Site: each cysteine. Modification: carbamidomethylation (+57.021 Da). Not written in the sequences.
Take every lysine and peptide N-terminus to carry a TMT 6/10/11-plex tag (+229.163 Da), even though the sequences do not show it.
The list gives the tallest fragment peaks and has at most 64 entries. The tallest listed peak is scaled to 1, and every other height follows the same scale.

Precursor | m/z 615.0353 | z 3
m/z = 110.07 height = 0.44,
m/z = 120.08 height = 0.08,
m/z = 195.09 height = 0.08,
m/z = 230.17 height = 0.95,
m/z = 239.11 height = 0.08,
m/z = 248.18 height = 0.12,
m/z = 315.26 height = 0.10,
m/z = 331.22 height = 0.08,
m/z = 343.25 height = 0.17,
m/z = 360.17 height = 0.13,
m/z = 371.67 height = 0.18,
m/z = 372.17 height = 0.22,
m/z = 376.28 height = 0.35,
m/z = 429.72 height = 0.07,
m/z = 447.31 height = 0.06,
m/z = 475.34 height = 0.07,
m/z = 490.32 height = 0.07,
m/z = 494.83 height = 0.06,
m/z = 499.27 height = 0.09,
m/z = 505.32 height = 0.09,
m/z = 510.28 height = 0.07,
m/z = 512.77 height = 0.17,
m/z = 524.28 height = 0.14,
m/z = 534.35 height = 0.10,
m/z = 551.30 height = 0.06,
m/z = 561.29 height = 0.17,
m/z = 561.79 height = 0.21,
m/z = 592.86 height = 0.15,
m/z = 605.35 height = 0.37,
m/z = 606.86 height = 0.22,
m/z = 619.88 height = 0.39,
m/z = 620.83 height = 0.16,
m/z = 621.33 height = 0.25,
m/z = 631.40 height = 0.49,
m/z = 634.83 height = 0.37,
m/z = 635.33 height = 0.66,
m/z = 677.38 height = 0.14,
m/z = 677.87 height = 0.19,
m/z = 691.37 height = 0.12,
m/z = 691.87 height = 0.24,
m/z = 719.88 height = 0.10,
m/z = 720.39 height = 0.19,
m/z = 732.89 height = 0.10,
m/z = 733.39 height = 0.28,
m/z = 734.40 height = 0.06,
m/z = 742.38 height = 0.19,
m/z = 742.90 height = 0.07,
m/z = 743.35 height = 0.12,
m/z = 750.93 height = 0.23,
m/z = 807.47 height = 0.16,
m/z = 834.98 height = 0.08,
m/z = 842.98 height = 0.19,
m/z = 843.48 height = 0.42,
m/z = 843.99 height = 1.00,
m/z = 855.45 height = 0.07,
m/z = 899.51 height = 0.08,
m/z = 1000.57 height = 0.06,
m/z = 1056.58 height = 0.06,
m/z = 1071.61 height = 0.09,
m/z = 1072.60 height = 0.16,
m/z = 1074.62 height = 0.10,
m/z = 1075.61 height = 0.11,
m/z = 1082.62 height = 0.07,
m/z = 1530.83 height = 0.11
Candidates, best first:
1) LFDYSKPSAK (confidence 0.99)
Molecular formula: C78[13C]12H142N15[15N]3O22
Monoisotopic mass: 1842.0860 Da
Precursor mass error: -1.0 ppm
Explained intensity: 30%
Bond coverage: 8 of 9
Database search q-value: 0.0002
Residues whose order the peaks leave open: Y4-S5
Fragment matches: 120.08 imm. F; 230.17 intact tag; 315.26 a_1; 343.25 b_1; 376.28 y_1; 447.31 y_2; 490.32 b_2; 494.83 y_5(2+); 534.35 y_3; 605.35 b_3; 606.86 b_6(2+); 619.88 y_7(2+); 631.40 y_4; 750.93 y_9(2+); 855.45 b_5

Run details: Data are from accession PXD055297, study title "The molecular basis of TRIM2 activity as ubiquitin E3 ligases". The study covers Homo sapiens and Mus musculus. Sample conditions: method: TMT isobaric labelling, high pH reversed-phase fractionation, nanoLC-MS/MS DDA; fraction: fraction 7. enzyme=trypsin. The data were collected using HCD fragmentation.